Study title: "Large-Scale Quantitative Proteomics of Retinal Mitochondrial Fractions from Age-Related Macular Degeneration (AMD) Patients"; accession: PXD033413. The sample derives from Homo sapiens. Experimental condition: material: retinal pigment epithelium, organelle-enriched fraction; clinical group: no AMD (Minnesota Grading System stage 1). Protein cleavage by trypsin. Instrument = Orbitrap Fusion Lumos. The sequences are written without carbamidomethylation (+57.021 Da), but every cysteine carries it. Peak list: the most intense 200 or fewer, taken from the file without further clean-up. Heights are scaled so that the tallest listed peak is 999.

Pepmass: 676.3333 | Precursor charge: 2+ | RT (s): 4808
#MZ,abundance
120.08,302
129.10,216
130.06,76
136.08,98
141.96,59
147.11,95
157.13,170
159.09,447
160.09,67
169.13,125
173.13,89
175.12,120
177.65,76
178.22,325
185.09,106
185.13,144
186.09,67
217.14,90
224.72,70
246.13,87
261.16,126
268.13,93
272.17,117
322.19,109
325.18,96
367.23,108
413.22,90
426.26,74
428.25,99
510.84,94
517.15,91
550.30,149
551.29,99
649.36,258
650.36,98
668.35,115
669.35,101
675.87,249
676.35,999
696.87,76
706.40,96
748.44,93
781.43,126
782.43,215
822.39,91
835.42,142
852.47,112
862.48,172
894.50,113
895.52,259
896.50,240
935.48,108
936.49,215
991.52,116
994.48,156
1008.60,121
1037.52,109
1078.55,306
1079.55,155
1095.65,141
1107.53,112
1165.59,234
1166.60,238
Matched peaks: 175.12 [y1 +R], 322.19 [y2 +F], 550.30 [y4 +VE], 649.36 [y5 +V], 325.18 [y5(2+)], 748.44 [y6 +V], 862.48 [y7 +N], 991.52 [y8 +E], 1078.55 [y9 +S], 1165.59 [y10 +S], 246.13 [a2], 120.08 [Imm-F], 159.09 [Imm-W], 160.09 [Imm-W M+1], 650.36 [y5 M+1], 1079.55 [y9 M+1], 1166.60 [y10 M+1]
Plausible peptides: {"WSSENVVVEFR": "firm, 99%"}
Modified residues: none
Calculated monoisotopic mass: 1350.6568 Da
Error: -3.5 ppm
Matched intensity: 31%
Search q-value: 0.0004
Protein: GATOR2 complex protein WDR59 (WDR59, Q6PJI9)
Protein's organism: Homo sapiens
Neutral mass: 1350.652 Da